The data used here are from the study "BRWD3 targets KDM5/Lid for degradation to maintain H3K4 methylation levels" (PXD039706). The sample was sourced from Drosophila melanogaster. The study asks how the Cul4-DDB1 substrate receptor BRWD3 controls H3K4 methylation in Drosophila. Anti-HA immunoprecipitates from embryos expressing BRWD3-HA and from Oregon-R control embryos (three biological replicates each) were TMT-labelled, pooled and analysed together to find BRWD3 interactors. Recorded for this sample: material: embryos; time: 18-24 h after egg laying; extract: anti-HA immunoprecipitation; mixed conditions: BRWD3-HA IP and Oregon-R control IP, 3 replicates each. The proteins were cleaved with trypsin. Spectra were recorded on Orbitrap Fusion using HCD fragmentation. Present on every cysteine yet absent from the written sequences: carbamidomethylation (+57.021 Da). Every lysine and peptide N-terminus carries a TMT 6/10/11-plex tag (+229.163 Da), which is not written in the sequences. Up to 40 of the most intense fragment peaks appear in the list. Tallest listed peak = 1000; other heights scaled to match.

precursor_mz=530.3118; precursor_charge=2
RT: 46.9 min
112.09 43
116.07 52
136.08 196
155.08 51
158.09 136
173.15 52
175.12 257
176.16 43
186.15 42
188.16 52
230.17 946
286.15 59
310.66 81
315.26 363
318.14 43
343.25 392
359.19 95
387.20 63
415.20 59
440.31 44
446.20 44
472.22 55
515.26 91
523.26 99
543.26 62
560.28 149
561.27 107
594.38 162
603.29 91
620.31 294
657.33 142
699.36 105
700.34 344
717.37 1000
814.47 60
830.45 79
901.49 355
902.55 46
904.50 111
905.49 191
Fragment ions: 175.12: y1 +R, 523.26: y5, 620.31: y6 +P, 310.66: y6^2+, 717.37: y7 +P, 359.19: y7^2+, 343.25: b1 +L, 440.31: b2 +P, 594.38: b4 +PG, 814.47: b6 +YG, 158.09: y1-NH3, 286.15: y3-NH3, 603.29: y6-NH3, 700.34: y7-NH3, 315.26: a1, 155.08: internal-PG, 318.14: internal-PGY, 415.20: internal-PPGY, 446.20: internal-PGYGA, 472.22: internal-PPGYG, 543.26: internal-PPGYGA, 112.09: Imm-R-NH3, 136.08: Imm-Y, 230.17: tag ion
Candidates:
#1 LPPGYGAR (firm, 99%)
PTMs: only the fixed ones; Elemental formula: C46[13C]4H79N12[15N]O12; Bond coverage: 6 of 7; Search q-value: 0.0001; Protein: Uncharacterized protein CG45076 (CG45076, C0HK92); Protein positions: 179-186; Taxon: Drosophila melanogaster; Measured neutral mass: 1058.609 Da